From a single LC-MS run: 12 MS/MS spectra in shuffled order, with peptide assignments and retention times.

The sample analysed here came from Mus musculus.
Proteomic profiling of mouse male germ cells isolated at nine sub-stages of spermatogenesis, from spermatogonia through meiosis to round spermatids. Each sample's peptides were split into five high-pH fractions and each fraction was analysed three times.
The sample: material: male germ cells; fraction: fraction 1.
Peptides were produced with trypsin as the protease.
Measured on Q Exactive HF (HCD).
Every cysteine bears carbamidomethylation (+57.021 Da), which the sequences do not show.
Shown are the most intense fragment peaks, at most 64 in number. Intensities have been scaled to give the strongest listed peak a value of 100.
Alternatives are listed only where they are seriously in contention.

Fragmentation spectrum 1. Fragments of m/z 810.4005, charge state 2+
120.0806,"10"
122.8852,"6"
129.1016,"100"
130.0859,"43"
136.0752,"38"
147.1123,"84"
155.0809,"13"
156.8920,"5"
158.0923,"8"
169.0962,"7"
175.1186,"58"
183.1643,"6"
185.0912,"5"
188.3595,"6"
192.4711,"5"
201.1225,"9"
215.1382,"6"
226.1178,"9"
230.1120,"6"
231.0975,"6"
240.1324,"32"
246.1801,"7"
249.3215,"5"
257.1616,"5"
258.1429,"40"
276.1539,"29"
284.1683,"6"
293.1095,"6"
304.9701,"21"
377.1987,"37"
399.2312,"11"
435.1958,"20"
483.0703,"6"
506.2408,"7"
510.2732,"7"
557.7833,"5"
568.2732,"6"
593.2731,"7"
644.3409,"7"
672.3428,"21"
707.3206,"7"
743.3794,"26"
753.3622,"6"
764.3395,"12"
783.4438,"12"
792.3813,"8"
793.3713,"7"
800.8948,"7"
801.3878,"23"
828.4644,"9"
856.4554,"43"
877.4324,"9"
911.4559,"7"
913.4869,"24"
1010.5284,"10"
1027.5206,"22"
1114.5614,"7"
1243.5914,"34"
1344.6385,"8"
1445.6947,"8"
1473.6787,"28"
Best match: RIESWALGNSETEK
Estimated probability: 0.99
Next best: nothing close
Interpreted peaks: y1-H2O at 129.1016 | y1-NH3 at 130.0859 | y1 at 147.1123 | int(ET) at 231.0975 | y2-H2O at 258.1429 | y2 at 276.1539 | y3 at 377.1987 | b3 at 399.2312 | y4 at 506.2408 | b10²⁺ at 557.7833 | y5 at 593.2731 | b5 at 672.3428 | y6 at 707.3206 | b6 at 743.3794 | y7 at 764.3395 | parent-H2O²⁺ at 801.3878 | a7 at 828.4644 | b7 at 856.4554 | y8 at 877.4324 | b8 at 913.4869 | b9 at 1027.5206 | b10 at 1114.5614 | b11 at 1243.5914 | b12 at 1344.6385 | y13-H2O at 1445.6947 | b13 at 1473.6787
Eluted at 40.1 min

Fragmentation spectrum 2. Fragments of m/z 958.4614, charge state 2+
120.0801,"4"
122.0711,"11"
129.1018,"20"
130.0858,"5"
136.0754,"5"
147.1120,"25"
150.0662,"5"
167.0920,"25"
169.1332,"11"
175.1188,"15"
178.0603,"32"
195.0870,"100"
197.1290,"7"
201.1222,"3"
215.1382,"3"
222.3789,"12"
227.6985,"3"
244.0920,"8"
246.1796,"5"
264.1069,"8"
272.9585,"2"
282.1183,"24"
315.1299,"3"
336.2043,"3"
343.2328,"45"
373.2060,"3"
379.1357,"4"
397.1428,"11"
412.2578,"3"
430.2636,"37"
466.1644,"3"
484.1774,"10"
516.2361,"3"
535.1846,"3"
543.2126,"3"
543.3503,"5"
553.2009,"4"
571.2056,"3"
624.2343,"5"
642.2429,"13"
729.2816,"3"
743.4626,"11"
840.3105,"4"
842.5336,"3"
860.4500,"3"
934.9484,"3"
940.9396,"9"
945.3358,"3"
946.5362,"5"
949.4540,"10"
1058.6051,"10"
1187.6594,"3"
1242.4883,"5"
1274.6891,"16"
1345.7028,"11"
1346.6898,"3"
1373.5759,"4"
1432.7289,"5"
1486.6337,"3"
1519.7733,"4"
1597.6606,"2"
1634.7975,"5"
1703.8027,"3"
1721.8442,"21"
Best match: GHSDSSASESEVSLLSPVK
Estimated probability: 0.99
Next best: nothing close
Interpreted peaks: y1-H2O at 129.1018 | y1-NH3 at 130.0858 | y1 at 147.1120 | a2 at 167.0920 | int(PV-CO) at 169.1332 | b2 at 195.0870 | int(PV) at 197.1290 | int(SL) at 201.1222 | y2 at 246.1796 | b3-H2O at 264.1069 | b3 at 282.1183 | y3 at 343.2328 | b4-H2O at 379.1357 | b4 at 397.1428 | y4-H2O at 412.2578 | y4 at 430.2636 | b5-H2O at 466.1644 | b5 at 484.1774 | a6 at 543.2126 | y5 at 543.3503 | b6-H2O at 553.2009 | b6 at 571.2056 | b7-H2O at 624.2343 | b7 at 642.2429 | b8 at 729.2816 | y7 at 743.4626 | b9-H2O at 840.3105 | y8 at 842.5336 | b10 at 945.3358 | parent-H2O²⁺ at 949.4540 | y10 at 1058.6051 | y11 at 1187.6594 | b13-H2O at 1242.4883 | y12 at 1274.6891 | y13 at 1345.7028 | b14 at 1373.5759 | y14 at 1432.7289 | y15 at 1519.7733 | y16 at 1634.7975 | y17-H2O at 1703.8027 | y17 at 1721.8442
Eluted at 49.1 min

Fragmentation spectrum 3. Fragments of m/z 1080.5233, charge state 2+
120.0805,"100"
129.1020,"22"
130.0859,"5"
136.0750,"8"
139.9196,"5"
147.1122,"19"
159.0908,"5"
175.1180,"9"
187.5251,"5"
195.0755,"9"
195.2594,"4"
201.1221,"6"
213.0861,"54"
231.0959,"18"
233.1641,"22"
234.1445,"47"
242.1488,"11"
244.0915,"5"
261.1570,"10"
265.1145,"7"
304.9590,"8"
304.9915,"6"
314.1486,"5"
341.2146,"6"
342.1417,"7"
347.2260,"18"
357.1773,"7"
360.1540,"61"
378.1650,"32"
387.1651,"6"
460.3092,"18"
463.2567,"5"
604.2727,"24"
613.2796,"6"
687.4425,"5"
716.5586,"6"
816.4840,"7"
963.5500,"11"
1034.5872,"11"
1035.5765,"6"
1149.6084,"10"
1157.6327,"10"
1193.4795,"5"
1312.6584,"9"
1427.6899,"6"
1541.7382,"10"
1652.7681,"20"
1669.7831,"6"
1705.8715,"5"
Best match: ETFIQNDYDAFENLLISK
Estimated probability: 0.99
Next best: nothing close
Interpreted peaks: imm. F at 120.0805 | y1-H2O at 129.1020 | y1-NH3 at 130.0859 | imm. Y at 136.0750 | y1 at 147.1122 | int(IS) at 201.1221 | b2-H2O at 213.0861 | b2 at 231.0959 | int(FI-CO) at 233.1641 | y2 at 234.1445 | int(IQ) at 242.1488 | int(EN) at 244.0915 | int(FI) at 261.1570 | int(NLL) at 341.2146 | y3 at 347.2260 | int(ENL) at 357.1773 | b3-H2O at 360.1540 | b3 at 378.1650 | y4 at 460.3092 | y6 at 687.4425 | y7 at 816.4840 | y8 at 963.5500 | y9 at 1034.5872 | y10 at 1149.6084 | y11 at 1312.6584 | y12 at 1427.6899 | y13 at 1541.7382 | y14-NH3 at 1652.7681 | y14 at 1669.7831
Eluted at 85.5 min

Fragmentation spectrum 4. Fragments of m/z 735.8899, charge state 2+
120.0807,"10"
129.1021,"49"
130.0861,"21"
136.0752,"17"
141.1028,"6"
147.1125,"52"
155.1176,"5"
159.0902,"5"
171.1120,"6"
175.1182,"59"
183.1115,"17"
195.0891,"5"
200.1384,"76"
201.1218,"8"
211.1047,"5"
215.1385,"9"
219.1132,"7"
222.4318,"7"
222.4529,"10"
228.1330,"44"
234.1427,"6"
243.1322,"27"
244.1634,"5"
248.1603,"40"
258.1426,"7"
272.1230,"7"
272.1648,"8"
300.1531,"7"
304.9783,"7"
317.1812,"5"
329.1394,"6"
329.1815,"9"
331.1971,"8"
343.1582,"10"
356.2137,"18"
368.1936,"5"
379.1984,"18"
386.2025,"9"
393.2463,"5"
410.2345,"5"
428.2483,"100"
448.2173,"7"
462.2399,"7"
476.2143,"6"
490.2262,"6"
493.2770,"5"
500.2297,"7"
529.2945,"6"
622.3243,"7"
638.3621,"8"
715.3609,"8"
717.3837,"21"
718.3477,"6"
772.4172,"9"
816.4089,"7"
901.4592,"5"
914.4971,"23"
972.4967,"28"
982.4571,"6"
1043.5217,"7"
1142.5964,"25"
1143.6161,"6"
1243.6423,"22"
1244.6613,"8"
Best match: NLTGLAEDKTPPSK
Estimated probability: 0.99
Next best: nothing close
Interpreted peaks: y1-H2O at 129.1021 | y1-NH3 at 130.0861 | y1 at 147.1125 | int(GL) at 171.1120 | a2 at 200.1384 | b2-NH3 at 211.1047 | int(LT) at 215.1385 | b2 at 228.1330 | y2 at 234.1427 | b3 at 329.1815 | y3 at 331.1971 | b4-H2O at 368.1936 | b4 at 386.2025 | y4-H2O at 410.2345 | y4 at 428.2483 | y5 at 529.2945 | y12²⁺ at 622.3243 | y7 at 772.4172 | y8 at 901.4592 | y9 at 972.4967 | b10 at 1043.5217 | y11 at 1142.5964 | y12 at 1243.6423
Eluted at 29.2 min

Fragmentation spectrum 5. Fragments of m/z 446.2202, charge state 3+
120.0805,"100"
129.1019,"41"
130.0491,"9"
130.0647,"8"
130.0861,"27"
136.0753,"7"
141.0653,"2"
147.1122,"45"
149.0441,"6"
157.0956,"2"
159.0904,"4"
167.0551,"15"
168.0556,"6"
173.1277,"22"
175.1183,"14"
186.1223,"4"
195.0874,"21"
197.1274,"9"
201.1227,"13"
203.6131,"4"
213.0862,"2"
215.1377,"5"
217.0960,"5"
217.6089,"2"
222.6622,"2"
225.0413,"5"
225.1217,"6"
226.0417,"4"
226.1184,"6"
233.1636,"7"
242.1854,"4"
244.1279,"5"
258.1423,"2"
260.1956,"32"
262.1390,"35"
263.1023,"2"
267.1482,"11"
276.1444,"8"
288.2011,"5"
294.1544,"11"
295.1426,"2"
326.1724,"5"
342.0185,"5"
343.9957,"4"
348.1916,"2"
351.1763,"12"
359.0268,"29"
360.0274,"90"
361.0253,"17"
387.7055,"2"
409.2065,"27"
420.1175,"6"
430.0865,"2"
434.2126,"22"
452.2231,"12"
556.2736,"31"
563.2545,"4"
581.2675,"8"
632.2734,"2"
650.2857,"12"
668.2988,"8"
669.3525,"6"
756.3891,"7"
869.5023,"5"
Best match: HGVGTESLFFDK
Estimated probability: 0.99
Next best: nothing close
Interpreted peaks: imm. F at 120.0805 | y1-H2O at 129.1019 | y1-NH3 at 130.0861 | y1 at 147.1122 | int(GV) at 157.0956 | int(SL-CO) at 173.1277 | b2 at 195.0874 | int(SL) at 201.1227 | b5-H2O²⁺ at 217.6089 | y2-H2O at 244.1279 | int(VGT) at 258.1423 | y2 at 262.1390 | int(FD) at 263.1023 | int(FF-CO) at 267.1482 | b3-H2O at 276.1444 | b3 at 294.1544 | int(FF) at 295.1426 | int(SLF) at 348.1916 | b4 at 351.1763 | y3 at 409.2065 | b5-H2O at 434.2126 | b5 at 452.2231 | y4 at 556.2736 | b6-H2O at 563.2545 | b6 at 581.2675 | b7-H2O at 650.2857 | b7 at 668.2988 | y5 at 669.3525 | y6 at 756.3891
Eluted at 52.2 min

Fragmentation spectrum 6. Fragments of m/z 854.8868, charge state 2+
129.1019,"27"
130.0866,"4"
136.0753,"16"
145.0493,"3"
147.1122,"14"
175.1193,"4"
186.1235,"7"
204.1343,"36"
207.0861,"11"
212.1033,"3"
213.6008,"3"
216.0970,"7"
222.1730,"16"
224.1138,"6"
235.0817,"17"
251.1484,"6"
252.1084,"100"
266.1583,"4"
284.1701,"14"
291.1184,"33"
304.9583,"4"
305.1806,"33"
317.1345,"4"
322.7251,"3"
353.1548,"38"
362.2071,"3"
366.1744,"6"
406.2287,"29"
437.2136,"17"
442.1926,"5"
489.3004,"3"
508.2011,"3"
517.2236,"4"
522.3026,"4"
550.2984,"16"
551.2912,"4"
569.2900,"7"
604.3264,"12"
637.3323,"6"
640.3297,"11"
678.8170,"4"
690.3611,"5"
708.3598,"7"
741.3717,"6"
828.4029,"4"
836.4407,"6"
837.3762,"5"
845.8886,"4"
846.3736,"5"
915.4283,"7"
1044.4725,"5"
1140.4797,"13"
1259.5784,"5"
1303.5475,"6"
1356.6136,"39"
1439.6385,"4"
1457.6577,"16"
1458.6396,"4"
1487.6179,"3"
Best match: HNTPSQESSTAYTTGK
Estimated probability: 0.99
Next best: nothing close
Interpreted peaks: y1-H2O at 129.1019 | y1-NH3 at 130.0866 | imm. Y at 136.0753 | y1 at 147.1122 | y2-H2O at 186.1235 | y2 at 204.1343 | int(NT) at 216.0970 | a2 at 224.1138 | b2-NH3 at 235.0817 | b2 at 252.1084 | y3 at 305.1806 | b3 at 353.1548 | y4 at 406.2287 | int(PSQE) at 442.1926 | y5-H2O at 551.2912 | y5 at 569.2900 | y6 at 640.3297 | y13²⁺ at 678.8170 | y7 at 741.3717 | y8 at 828.4029 | parent-H2O²⁺ at 845.8886 | parent-NH3²⁺ at 846.3736 | y9 at 915.4283 | y10 at 1044.4725 | b11 at 1140.4797 | y12 at 1259.5784 | b12 at 1303.5475 | y13 at 1356.6136 | y14-H2O at 1439.6385 | y14 at 1457.6577 | b14-H2O at 1487.6179
Eluted at 15.5 min

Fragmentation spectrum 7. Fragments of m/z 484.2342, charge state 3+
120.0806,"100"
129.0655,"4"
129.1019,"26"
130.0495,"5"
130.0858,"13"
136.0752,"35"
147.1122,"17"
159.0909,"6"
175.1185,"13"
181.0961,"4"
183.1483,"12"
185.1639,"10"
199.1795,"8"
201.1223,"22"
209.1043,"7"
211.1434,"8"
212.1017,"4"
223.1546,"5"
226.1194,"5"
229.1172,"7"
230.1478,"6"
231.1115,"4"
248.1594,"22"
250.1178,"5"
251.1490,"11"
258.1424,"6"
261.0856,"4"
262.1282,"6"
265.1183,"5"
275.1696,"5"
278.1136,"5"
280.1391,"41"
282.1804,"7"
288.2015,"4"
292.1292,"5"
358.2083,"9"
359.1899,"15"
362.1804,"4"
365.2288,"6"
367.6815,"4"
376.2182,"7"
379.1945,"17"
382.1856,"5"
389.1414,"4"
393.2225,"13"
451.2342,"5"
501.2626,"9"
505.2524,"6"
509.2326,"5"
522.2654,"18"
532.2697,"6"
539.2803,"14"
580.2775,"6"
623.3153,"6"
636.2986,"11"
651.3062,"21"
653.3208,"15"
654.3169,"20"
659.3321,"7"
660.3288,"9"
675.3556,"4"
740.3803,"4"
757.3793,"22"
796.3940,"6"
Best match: AAHLEEFNYQTK
Estimated probability: 0.99
Next best: nothing close
Interpreted peaks: imm. F at 120.0806 | y1-H2O at 129.1019 | y1-NH3 at 130.0858 | imm. Y at 136.0752 | y1 at 147.1122 | int(AH) at 209.1043 | int(HL-CO) at 223.1546 | y2-H2O at 230.1478 | y2 at 248.1594 | int(NY-CO) at 250.1178 | int(HL) at 251.1490 | b3-H2O at 262.1282 | int(NY) at 278.1136 | b3 at 280.1391 | int(YQ) at 292.1292 | y3-H2O at 358.2083 | y3-NH3 at 359.1899 | a4 at 365.2288 | y3 at 376.2182 | b4 at 393.2225 | int(HLEE) at 509.2326 | b5 at 522.2654 | y4 at 539.2803 | a6 at 623.3153 | y5-NH3 at 636.2986 | b6 at 651.3062 | y5 at 653.3208
Eluted at 35.3 min

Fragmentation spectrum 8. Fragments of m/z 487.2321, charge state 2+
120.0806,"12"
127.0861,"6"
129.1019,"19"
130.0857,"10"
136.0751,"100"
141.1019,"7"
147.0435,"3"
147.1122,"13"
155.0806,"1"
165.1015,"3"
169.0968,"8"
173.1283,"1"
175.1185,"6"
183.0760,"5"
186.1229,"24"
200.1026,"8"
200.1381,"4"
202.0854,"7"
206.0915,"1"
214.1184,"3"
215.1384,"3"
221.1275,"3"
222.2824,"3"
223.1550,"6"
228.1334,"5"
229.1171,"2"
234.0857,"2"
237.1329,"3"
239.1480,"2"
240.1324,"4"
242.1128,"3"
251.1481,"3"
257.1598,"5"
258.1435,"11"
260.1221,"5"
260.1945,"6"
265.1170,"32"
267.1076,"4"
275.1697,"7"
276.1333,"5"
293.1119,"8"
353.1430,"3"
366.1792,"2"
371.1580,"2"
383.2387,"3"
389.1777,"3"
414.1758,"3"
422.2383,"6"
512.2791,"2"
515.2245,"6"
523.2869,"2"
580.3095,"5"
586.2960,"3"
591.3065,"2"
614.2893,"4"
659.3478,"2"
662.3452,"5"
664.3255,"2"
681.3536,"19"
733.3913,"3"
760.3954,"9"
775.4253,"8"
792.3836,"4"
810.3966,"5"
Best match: YETGTFQK
Estimated probability: 0.99
Next best: nothing close
Interpreted peaks: imm. F at 120.0806 | y1-H2O at 129.1019 | y1-NH3 at 130.0857 | imm. Y at 136.0751 | y1 at 147.1122 | int(TGT-H2O) at 242.1128 | y2-H2O at 257.1598 | y2-NH3 at 258.1435 | int(TGT) at 260.1221 | a2 at 265.1170 | y2 at 275.1697 | int(FQ) at 276.1333 | b2 at 293.1119 | y3 at 422.2383 | y4 at 523.2869 | y5 at 580.3095 | y6-NH3 at 664.3255 | y6 at 681.3536 | y7-H2O at 792.3836 | y7 at 810.3966
Eluted at 21.6 min

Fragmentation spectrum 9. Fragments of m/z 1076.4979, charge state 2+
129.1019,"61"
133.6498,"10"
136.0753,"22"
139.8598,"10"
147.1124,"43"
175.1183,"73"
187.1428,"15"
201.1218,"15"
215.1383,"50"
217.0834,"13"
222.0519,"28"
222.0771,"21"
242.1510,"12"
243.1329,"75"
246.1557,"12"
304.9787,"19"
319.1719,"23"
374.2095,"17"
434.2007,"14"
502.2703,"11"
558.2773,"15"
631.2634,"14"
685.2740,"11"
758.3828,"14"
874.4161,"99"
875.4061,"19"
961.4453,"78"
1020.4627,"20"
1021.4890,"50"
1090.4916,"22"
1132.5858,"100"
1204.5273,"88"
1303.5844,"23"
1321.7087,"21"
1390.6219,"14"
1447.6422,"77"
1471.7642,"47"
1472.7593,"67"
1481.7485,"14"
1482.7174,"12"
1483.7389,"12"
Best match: LELDSFGSVNESPSGMQQAR
Estimated probability: 0.99
Next best: nothing close
Interpreted peaks: y1 at 175.1183 | a2 at 215.1383 | b2 at 243.1329 | y2 at 246.1557 | y3 at 374.2095 | y4 at 502.2703 | b5 at 558.2773 | y8 at 874.4161 | y9 at 961.4453 | y10 at 1090.4916 | y11 at 1204.5273 | y12 at 1303.5844 | y13 at 1390.6219 | y14 at 1447.6422
Eluted at 61.7 min

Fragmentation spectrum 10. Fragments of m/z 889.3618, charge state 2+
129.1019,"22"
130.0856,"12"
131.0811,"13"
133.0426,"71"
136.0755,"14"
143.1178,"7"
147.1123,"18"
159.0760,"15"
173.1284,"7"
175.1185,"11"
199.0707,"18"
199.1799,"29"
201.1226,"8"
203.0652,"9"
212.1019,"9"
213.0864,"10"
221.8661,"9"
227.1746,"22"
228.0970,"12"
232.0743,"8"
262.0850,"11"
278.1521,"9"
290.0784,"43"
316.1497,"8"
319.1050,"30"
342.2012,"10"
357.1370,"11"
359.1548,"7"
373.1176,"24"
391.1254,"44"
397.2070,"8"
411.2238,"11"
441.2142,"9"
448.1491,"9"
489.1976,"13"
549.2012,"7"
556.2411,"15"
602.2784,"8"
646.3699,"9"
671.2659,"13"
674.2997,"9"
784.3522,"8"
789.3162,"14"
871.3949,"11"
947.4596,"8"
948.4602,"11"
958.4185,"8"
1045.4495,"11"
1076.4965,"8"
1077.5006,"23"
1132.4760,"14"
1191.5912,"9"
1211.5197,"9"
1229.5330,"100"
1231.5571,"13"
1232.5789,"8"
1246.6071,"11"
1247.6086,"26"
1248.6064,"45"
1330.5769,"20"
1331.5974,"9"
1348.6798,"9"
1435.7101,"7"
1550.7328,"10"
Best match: SACETPSSSSLDDYMK
Estimated probability: 0.99
Next best: nothing close
Interpreted peaks: y1-H2O at 129.1019 | y1-NH3 at 130.0856 | a2 at 131.0811 | imm. C(cam) at 133.0426 | imm. Y at 136.0755 | y1 at 147.1123 | b2 at 159.0760 | y2 at 278.1521 | int(SLD) at 316.1497 | b3 at 319.1050 | int(PSSS) at 359.1548 | int(CET-H2O) at 373.1176 | int(CET) at 391.1254 | y3 at 441.2142 | b4 at 448.1491 | b5 at 549.2012 | y4 at 556.2411 | y5 at 671.2659 | y6 at 784.3522 | y7 at 871.3949 | y8 at 958.4185 | y9 at 1045.4495 | y10 at 1132.4760 | y11-H2O at 1211.5197 | y11 at 1229.5330 | y12 at 1330.5769
Eluted at 47.8 min

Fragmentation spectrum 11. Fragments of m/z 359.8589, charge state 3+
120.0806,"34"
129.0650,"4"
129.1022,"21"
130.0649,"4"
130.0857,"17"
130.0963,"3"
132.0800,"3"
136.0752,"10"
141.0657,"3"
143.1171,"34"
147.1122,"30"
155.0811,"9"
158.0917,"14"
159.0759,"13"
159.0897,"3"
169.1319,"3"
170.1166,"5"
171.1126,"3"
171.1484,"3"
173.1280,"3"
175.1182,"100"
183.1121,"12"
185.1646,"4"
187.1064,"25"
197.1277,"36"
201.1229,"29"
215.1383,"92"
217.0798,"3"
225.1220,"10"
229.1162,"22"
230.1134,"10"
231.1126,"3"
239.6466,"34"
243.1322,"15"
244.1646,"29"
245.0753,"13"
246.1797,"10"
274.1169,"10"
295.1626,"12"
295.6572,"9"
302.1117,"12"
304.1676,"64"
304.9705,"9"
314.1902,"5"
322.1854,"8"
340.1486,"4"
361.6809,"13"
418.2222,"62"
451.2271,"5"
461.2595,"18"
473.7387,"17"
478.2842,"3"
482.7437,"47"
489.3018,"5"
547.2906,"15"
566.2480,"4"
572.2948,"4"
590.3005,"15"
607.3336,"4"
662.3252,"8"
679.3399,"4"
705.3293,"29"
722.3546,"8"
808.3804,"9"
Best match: LELDEFRR
Estimated probability: 0.99
Next best: nothing close
Interpreted peaks: imm. F at 120.0806 | y1-NH3 at 158.0917 | y1 at 175.1182 | int(LD-CO) at 201.1229 | a2 at 215.1383 | int(DE-CO) at 217.0798 | b2-H2O at 225.1220 | int(LD) at 229.1162 | y3²⁺ at 239.6466 | b2 at 243.1322 | int(DE) at 245.0753 | y4-H2O²⁺ at 295.1626 | y4-NH3²⁺ at 295.6572 | y4²⁺ at 304.1676 | y2-NH3 at 314.1902 | y5²⁺ at 361.6809 | y6²⁺ at 418.2222 | y3-NH3 at 461.2595 | y7-H2O²⁺ at 473.7387 | y3 at 478.2842 | y7²⁺ at 482.7437 | y4-NH3 at 590.3005 | y4 at 607.3336 | y5-NH3 at 705.3293 | y5 at 722.3546
Eluted at 43.7 min

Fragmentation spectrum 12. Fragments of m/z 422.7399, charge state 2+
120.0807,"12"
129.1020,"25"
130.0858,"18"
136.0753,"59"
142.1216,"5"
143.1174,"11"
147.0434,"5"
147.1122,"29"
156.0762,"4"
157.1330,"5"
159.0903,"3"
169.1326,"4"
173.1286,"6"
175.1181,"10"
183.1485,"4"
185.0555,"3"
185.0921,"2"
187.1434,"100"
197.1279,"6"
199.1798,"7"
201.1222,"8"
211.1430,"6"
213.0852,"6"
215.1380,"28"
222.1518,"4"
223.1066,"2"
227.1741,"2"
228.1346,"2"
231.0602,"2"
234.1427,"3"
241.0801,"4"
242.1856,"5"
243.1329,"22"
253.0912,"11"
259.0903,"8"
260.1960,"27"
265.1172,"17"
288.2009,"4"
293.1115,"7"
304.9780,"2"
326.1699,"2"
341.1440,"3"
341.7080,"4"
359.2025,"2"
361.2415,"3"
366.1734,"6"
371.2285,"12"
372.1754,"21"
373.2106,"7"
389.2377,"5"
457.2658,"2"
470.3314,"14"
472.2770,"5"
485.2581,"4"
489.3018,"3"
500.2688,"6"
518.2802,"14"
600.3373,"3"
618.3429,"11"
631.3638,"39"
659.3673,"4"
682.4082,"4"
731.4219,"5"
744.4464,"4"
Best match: [+42.0106]-ALEQTLK
Estimated probability: 0.99
Next best: nothing close
Interpreted peaks: y1-H2O at 129.1020 | y1-NH3 at 130.0858 | y1 at 147.1122 | y2-H2O at 242.1856 | y2 at 260.1960 | y3 at 361.2415 | y4-NH3 at 472.2770 | y4 at 489.3018 | y5-H2O at 600.3373 | y5 at 618.3429 | y6 at 731.4219
Eluted at 46.3 min